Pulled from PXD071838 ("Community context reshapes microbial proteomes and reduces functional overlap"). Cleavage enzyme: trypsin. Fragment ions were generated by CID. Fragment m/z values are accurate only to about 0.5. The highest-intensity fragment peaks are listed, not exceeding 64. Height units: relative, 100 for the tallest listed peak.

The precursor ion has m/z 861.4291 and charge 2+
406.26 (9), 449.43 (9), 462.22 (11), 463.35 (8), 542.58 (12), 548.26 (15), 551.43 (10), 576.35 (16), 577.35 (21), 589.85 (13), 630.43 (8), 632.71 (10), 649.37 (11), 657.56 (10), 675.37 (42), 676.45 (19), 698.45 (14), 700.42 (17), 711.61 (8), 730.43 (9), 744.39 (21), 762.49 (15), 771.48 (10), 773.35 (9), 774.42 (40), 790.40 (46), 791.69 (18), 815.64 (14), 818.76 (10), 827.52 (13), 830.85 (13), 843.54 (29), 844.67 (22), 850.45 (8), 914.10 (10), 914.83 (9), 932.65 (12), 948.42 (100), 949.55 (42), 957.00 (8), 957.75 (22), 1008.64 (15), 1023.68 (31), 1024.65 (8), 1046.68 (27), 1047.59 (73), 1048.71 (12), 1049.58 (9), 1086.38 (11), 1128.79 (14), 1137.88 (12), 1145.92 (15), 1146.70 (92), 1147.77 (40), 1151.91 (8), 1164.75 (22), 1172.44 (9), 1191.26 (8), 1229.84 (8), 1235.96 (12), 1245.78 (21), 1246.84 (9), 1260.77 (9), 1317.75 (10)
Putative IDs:
- YELAVVVSANVDDEAK (0.99)
Modifications: none
Calculated mass: 1720.8519 Da
Precursor error: -4.8 ppm
Intensity explained: 56%
Bond coverage: 9 of 15
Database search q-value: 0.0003
Protein match: Small ribosomal subunit protein bS6 (rpsF, A0A1M5Y0I8)
Precursor neutral mass: 1720.844 Da
Annotation: b3 at 406.26, a4 at 449.43, y4 at 462.22, b5 at 576.35, y5 at 577.35, b6 at 675.37, y6 at 676.45, b7 at 774.42, y7 at 790.40, b8-H2O at 843.54, b9 at 932.65, y9 at 948.42, y9 isotope at 949.55, b10 at 1046.68, y10 at 1047.59, y10 isotope at 1048.71, y11 at 1146.70, y11 isotope at 1147.77, y12 at 1245.78, y12 isotope at 1246.84, b12 at 1260.77